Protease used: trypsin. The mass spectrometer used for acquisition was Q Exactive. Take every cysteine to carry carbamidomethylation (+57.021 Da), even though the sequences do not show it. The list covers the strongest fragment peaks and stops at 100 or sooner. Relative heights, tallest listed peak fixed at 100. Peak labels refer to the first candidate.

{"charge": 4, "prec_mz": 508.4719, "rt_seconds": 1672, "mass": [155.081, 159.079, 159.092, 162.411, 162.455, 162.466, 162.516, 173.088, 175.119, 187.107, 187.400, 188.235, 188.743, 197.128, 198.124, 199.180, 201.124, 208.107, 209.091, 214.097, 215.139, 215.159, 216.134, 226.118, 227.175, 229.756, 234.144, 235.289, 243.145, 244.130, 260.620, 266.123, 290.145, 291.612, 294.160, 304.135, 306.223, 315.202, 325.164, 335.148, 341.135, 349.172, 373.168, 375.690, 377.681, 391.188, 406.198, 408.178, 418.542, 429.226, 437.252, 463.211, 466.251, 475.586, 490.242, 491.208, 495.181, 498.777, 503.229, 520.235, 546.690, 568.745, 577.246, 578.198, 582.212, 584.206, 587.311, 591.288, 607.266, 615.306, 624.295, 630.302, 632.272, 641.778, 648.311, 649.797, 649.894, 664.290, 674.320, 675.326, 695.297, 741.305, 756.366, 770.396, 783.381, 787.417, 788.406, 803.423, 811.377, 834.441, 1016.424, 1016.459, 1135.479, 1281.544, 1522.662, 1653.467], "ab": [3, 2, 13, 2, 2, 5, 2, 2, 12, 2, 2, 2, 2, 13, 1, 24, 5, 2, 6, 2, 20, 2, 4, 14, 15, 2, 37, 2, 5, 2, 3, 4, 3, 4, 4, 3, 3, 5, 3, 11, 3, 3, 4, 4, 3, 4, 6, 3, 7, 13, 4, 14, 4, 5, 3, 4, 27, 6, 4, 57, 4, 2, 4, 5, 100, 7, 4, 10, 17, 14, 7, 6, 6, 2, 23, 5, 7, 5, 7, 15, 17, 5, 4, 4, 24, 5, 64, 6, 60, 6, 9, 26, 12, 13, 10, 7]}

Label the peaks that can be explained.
{"y2": 234.144, "y3": 349.172, "y4": 406.198, "y5": 463.211, "y6": 520.235, "y6^2": 260.620, "y7": 607.266, "y7^2": 304.135, "y8": 664.290, "b2": 243.145, "b3": 429.226, "b4": 615.306, "y2-H2O": 216.134, "b2-NH3": 226.118, "a4": 587.311, "W immonium": 159.092}

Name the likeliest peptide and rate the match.
NKWWYDKGECGSGGGDSK (prob. 0.99)

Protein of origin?
Glutamate receptor 1-like (LOC113080003, A0A6P6NGE9, Carassius auratus), residues 805 to 822; it is shared, with other genes numbering 14.